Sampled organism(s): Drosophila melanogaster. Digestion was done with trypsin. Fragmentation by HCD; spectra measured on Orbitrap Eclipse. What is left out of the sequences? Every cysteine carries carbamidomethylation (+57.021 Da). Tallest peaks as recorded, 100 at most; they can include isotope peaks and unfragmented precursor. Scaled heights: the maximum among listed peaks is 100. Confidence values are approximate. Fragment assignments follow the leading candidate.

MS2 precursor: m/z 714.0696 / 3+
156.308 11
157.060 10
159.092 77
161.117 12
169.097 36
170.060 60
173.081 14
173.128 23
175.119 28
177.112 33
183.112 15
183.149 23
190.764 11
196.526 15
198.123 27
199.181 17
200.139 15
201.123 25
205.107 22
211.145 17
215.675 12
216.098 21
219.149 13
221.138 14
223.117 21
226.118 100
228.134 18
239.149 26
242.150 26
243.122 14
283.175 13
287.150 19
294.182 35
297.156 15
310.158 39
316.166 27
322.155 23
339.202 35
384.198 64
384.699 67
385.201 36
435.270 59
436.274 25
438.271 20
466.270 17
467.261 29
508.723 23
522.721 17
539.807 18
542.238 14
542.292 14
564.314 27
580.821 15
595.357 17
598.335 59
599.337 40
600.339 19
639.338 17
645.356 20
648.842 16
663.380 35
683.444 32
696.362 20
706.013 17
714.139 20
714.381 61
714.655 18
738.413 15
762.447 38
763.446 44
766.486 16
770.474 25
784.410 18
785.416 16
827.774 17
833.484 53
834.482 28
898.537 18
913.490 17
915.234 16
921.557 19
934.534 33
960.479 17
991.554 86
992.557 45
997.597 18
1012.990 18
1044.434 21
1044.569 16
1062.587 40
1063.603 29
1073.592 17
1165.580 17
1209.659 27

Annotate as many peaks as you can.
294.18: y2
564.31: y5
663.38: y6
762.45: y7
833.48: y8
934.53: y9
991.55: y10
1062.59: y11
1209.66: y12
226.12: b2
339.20: b3
467.26: b4
595.36: b5
763.45: b7
466.27: b9++
539.81: b10++
1044.57: y11-H2O
645.36: b13-H2O++
198.12: a2
316.17: internal-PAF
834.48: y8 iso1
992.56: y10 iso1

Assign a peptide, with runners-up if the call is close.
PQLQKPAPAFAGTAVVNGVFK
Posterior probability: 0.99